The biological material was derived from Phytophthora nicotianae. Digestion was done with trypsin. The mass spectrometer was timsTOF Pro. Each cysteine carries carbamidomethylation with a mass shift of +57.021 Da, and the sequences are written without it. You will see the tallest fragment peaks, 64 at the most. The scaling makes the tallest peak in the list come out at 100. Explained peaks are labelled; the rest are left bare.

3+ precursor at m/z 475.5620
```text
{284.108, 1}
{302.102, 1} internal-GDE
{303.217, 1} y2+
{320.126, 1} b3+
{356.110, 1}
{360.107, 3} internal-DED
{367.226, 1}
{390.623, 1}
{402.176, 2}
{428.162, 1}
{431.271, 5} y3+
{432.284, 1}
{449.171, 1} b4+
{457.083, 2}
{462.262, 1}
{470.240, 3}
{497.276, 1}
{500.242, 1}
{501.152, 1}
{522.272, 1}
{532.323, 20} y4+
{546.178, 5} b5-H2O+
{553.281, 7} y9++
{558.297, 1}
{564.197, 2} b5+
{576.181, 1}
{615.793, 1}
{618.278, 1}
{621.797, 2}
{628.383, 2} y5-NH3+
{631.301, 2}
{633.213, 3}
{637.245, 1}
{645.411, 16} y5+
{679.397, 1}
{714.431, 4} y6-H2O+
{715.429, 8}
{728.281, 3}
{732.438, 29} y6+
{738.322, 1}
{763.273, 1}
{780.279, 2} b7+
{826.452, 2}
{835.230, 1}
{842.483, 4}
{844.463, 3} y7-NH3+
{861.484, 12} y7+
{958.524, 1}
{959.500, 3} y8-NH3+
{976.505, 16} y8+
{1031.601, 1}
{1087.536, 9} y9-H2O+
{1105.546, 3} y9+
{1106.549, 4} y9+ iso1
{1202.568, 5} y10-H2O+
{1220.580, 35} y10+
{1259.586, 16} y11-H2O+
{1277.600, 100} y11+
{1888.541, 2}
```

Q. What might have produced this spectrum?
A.
1. FGDEDESLTQKR [0.99]

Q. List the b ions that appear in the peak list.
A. b3, b4, b5 and b7.

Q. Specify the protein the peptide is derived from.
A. Endoplasmin (AM587_10017650, A0A0W8C7F1), residues 633 to 644; number of other genes with the same peptide: 3.

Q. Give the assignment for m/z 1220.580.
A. At m/z 1220.580: y10+, corresponding to the last 10 residues (DEDESLTQKR), charge 1+.